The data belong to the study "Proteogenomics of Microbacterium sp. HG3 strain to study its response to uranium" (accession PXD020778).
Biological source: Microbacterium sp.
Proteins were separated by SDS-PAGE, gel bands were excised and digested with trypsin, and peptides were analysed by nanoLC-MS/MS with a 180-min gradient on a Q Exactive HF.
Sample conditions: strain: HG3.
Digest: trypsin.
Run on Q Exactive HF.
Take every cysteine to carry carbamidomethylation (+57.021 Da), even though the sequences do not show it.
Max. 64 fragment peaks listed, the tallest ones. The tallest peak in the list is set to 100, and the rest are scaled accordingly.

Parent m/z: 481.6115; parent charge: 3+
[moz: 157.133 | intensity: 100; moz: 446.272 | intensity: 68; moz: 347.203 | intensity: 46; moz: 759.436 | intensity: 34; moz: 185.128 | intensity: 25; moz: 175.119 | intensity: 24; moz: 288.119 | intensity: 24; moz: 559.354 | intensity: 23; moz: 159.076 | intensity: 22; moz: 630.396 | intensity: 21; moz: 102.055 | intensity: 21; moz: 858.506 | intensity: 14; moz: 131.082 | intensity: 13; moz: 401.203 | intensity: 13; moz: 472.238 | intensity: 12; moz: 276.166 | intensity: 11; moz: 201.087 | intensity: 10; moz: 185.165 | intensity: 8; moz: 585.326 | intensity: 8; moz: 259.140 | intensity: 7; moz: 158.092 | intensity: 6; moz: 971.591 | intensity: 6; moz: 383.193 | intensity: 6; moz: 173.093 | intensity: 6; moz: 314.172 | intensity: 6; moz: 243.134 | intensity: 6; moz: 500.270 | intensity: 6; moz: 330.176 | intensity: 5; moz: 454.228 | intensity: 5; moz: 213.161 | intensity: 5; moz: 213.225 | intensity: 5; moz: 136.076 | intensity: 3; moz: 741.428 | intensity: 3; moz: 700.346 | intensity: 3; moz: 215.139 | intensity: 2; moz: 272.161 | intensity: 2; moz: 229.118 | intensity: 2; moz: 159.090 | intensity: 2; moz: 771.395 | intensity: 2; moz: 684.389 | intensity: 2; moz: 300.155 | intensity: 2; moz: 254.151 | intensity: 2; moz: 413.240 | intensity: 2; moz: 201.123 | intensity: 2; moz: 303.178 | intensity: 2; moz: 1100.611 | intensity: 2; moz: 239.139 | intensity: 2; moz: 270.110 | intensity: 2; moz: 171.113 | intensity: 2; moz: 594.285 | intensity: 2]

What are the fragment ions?
175.119 -> y1 +R | 276.166 -> y2 +T | 347.203 -> y3 +A | 446.272 -> y4 +V | 559.354 -> y5 +I | 630.396 -> y6 +A | 759.436 -> y7 +E | 858.506 -> y8 +V | 971.591 -> y9 +L | 185.128 -> b2 +AI | 272.161 -> b3 +S | 472.238 -> b5 +AE | 585.326 -> b6 +L | 684.389 -> b7 +V | 158.092 -> y1-17 | 259.140 -> y2-17 | 330.176 -> y3-17 | 741.428 -> y7-18 | 254.151 -> b3-18 | 454.228 -> b5-18 | 157.133 -> a2 | 131.082 -> int. SA-28 | 159.076 -> int. SA | 171.113 -> int. VA | 173.093 -> int. AT | 185.165 -> int. LV-28 | 201.087 -> int. AE | 201.123 -> int. IS | 213.161 -> int. LV | 215.139 -> int. EL-28 | 229.118 -> int. VE | 243.134 -> int. EL | 270.110 -> int. SAE-18 | 288.119 -> int. SAE | 300.155 -> int. VEA | 314.172 -> int. AEL | 401.203 -> int. ISAE | 413.240 -> int. AELV | 102.055 -> immonium E

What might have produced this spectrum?
#1 AISAELVEAIVATR (prob. 95%)

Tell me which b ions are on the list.
b2, b3, b5, b6 and b7.

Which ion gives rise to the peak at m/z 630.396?
That peak, m/z 630.396, is y6: the last 6 residues (AIVATR), charge 1+.